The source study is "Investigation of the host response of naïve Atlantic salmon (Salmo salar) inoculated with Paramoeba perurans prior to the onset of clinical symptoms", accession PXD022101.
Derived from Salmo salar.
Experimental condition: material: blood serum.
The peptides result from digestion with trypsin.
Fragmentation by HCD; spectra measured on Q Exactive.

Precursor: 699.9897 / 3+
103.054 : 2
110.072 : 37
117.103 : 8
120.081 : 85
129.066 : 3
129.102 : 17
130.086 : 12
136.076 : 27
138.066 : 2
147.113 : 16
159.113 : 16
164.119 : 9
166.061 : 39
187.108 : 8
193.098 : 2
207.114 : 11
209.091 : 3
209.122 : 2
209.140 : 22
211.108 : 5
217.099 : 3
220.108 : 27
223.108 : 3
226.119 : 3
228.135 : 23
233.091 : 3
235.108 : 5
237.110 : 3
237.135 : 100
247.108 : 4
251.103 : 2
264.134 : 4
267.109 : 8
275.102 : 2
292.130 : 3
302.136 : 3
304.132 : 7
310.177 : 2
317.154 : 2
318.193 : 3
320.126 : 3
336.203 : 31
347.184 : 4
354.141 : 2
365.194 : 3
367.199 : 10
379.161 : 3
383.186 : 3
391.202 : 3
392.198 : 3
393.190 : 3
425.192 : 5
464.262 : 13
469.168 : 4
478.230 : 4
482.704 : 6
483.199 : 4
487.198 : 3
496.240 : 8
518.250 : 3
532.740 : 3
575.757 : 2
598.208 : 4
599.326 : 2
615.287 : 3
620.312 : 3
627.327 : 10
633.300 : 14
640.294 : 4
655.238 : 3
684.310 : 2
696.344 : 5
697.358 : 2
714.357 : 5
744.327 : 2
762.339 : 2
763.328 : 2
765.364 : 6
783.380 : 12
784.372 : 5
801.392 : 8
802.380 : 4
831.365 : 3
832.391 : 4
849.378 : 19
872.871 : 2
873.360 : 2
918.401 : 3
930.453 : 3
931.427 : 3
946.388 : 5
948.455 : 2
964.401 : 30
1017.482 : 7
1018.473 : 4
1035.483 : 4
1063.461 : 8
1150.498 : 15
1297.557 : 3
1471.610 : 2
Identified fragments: y1 +K (147.11), y2 +Y (310.18), y3 +G (367.20), y4 +E (496.24), y5 +H (633.30), y5 2+ (317.15), y6 +E (762.34), y7 +S (849.38), y7 2+ (425.19), y8 +D (964.40), y8 2+ (482.70), y9 +V (1063.46), y10 +S (1150.50), y10 2+ (575.76), y11 +F (1297.56), y13 +SS (1471.61), y16 2+ +VQY (931.43), b2 +VH (237.14), b3 +V (336.20), b4 +Q (464.26), b5 +Y (627.33), b6 +S (714.36), b7 +S (801.39), b8 +F (948.46), b9 +S (1035.48), b9 2+ (518.25), y1-H2O (129.10), y1-NH3 (130.09), y4-H2O (478.23), y5-H2O (615.29), y6-H2O (744.33), y7-H2O (831.37), y8-H2O (946.39), y11-H2O 2+ (640.29), y15-H2O 2+ (872.87), y15-NH3 2+ (873.36), b3-H2O (318.19), b6-H2O (696.34), b7-H2O (783.38), b7-NH3 (784.37), b7-H2O 2+ (392.20), b8-H2O (930.45), b9-H2O (1017.48), b9-NH3 (1018.47), a2 (209.14), SV-CO internal (159.11), SV internal (187.11), SF-CO internal (207.11), SF-H2O internal (217.10), YS-CO internal (223.11), VQ internal (228.14), YS-H2O internal (233.09), SF internal (235.11), YS internal (251.10), QY-CO internal (264.13), EH internal (267.11), QY internal (292.13), SVD internal (302.14), SEH internal (354.14), HVQ internal (365.19), QYS internal (379.16), DSEH internal (469.17), HEGY internal (487.20), Imm-H (110.07), Imm-F (120.08), Imm-Y (136.08)
ID: VHVQYSSFSVDSEHEGYK [0.99]
Modifications: none
Formula: C93H132N24O32
Calculated mass: 2096.9439 Da
Precursor mass error: +1.6 ppm
Bonds covered: 16 of 17
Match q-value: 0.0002
Source protein: Microfibril-associated glycoprotein 4 (MFAP4, B5XCK0)
Protein's organism: Salmo salar